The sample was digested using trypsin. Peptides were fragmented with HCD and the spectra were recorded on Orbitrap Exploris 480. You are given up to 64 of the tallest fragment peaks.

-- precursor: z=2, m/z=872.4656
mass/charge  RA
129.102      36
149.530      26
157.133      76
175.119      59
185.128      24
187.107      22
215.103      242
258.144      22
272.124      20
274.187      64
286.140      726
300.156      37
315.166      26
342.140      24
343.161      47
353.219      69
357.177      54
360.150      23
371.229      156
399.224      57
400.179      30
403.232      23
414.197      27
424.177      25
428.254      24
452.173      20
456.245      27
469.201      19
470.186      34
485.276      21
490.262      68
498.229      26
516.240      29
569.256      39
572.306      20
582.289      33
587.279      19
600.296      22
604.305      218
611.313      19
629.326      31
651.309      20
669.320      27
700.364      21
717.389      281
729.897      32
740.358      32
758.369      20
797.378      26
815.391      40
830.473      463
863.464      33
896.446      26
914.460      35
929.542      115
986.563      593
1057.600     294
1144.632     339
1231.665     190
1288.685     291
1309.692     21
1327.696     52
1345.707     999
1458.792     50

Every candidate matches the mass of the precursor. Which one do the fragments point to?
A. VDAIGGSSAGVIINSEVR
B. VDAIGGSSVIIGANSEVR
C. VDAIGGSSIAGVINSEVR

Answer: A

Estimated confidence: very strong, 99%
Ions assigned: [(157.133, "int. AI-CO"), (175.119, "y1"), (185.128, "int. AI"), (187.107, "a2"), (215.103, "b2"), (258.144, "a3"), (274.187, "y2"), (286.140, "b3"), (300.156, "int. DAI"), (315.166, "int. INS"), (357.177, "int. DAIG"), (371.229, "a4"), (399.224, "b4"), (403.232, "y3"), (456.245, "b5"), (485.276, "y9-NH3^2+"), (490.262, "y4"), (572.306, "a7"), (582.289, "b7-H2O"), (587.279, "y5-NH3"), (600.296, "b7"), (604.305, "y5"), (669.320, "b8-H2O"), (700.364, "y6-NH3"), (717.389, "y6"), (729.897, "y15^2+"), (740.358, "b9-H2O"), (758.369, "b9"), (797.378, "b10-H2O"), (815.391, "b10"), (830.473, "y7"), (863.464, "parent-H2O^2+"), (896.446, "b11-H2O"), (914.460, "b11"), (929.542, "y8"), (986.563, "y9"), (1057.600, "y10"), (1144.632, "y11"), (1231.665, "y12"), (1288.685, "y13"), (1327.696, "y14-H2O"), (1345.707, "y14"), (1458.792, "y15")]